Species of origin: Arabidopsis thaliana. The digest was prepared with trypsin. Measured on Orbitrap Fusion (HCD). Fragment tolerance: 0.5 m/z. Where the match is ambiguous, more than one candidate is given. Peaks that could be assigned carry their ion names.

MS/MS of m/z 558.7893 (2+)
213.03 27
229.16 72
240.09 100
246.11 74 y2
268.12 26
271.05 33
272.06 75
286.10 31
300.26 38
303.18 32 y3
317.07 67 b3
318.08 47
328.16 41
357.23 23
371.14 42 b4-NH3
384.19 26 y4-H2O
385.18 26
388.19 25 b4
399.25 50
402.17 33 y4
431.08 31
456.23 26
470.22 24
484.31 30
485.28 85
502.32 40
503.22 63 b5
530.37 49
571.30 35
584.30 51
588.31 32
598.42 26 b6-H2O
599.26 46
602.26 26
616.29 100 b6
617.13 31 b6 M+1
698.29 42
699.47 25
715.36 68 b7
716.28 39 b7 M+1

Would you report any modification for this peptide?
None.

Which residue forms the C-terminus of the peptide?
That is leucine or isoleucine (L/I).

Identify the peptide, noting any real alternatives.
NAMADLVVGNL
Match confidence: 99%